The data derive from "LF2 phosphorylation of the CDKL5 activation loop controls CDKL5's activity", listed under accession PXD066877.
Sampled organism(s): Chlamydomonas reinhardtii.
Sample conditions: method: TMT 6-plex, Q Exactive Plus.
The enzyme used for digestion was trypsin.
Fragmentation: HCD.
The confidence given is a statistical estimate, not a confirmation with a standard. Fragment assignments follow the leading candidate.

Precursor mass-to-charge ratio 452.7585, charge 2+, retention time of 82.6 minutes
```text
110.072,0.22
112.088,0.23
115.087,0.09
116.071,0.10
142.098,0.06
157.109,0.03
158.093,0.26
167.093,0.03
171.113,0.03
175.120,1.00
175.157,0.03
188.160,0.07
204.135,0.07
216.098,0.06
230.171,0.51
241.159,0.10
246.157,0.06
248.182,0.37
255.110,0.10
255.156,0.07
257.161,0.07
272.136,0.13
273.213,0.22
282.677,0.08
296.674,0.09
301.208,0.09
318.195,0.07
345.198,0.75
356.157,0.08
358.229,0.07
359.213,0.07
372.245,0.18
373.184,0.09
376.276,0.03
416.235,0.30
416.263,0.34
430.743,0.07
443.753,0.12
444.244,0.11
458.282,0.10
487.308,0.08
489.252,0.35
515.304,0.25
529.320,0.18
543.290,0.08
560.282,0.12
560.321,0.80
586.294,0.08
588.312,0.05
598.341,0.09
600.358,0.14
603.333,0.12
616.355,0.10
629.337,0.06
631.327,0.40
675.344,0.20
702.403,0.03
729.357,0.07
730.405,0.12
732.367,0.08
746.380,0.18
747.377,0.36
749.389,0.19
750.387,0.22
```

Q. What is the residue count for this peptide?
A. Peptide length = 7 residues.

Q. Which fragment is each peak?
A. 175.12 -> y1 | 230.17 -> tag ion | 631.33 -> b5 | 489.25 -> b3 | 416.26 -> y4 | 158.09 -> y1-17 | 112.09 -> imm. R-17 | 603.33 -> a5 | 443.75 -> parent-18^2 | 444.24 -> parent-17^2 | 257.16 -> y2-17 | 588.31 -> y6 | 157.11 -> y1-18

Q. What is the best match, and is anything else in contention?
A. [TMT6plex]-SGN[Deamidated]AAVR (0.90)

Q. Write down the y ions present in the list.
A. y1, y4 and y6.

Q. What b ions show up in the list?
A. b3 and b5.

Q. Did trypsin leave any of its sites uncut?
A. Missed cleavages: none.

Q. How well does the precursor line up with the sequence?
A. A theoretical m/z of 452.7561 puts the error at +5.3 ppm.